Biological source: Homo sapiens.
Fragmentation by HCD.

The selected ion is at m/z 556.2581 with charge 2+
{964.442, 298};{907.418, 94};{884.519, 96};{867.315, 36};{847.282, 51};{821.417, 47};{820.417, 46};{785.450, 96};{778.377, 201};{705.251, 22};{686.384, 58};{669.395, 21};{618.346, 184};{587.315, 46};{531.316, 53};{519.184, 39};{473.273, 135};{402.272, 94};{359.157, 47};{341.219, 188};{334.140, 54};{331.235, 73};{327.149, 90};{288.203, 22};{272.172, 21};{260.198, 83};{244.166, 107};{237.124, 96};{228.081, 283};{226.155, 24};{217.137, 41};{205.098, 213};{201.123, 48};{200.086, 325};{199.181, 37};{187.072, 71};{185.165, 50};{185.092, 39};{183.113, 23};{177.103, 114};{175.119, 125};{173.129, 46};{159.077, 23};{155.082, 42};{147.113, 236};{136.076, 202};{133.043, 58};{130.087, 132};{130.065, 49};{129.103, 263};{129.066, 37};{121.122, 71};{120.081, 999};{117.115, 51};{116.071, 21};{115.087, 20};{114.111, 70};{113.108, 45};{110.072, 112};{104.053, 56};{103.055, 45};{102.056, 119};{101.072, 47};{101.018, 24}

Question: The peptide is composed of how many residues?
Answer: It contains 10 residues.

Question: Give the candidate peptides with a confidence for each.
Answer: FGEC[Carbamidomethyl]SEAAIK
Confidence: 99%

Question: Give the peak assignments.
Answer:
120.081,Imm-F
964.442,y9
129.103,y1-H2O
147.113,y1
205.098,b2
778.377,y7
618.346,y6
130.087,y1-NH3
102.056,Imm-E
177.103,a2
402.272,y4
907.418,y8
260.198,y2
331.235,y3
187.072,internal-GE
133.043,Imm-C(cam)
334.140,b3
531.316,y5
359.157,internal-SEAA
159.077,internal-GE-CO

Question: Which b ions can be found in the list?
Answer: b2 and b3.

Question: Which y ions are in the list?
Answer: y1, y2, y3, y4, y5, y6, y7, y8 and y9.